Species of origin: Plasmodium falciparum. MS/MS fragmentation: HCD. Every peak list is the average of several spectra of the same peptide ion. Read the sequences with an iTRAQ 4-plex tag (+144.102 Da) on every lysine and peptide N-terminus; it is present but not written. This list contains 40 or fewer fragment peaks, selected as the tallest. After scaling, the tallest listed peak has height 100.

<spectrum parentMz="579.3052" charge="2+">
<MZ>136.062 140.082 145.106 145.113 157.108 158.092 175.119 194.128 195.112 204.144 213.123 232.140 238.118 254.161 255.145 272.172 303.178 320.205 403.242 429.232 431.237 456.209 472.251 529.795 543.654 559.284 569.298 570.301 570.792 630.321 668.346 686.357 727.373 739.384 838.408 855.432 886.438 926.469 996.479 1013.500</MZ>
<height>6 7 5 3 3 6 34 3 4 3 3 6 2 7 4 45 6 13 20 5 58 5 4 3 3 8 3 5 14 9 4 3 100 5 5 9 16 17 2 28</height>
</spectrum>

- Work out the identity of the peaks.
  175.12 -> y1; 272.17 -> y2; 472.25 -> y4; 559.28 -> y5; 630.32 -> y6; 727.37 -> y7; 855.43 -> y8; 926.47 -> y9; 232.14 -> b1; 303.18 -> b2; 431.24 -> b3; 686.36 -> b6; 886.44 -> b8; 157.11 -> y1-H2O; 158.09 -> y1-NH3; 254.16 -> y2-H2O; 255.15 -> y2-NH3; 838.41 -> y8-NH3; 668.35 -> b6-H2O; 739.38 -> b7-H2O; 204.14 -> a1; 403.24 -> a3; 570.30 -> prec-H2O^2; 570.79 -> prec-NH3^2; 456.21 -> internal-PASAE; 145.11 -> tag ion

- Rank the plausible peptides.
    SAQPASAEPR | 99%

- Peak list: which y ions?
  y1, y2, y4, y5, y6, y7, y8 and y9.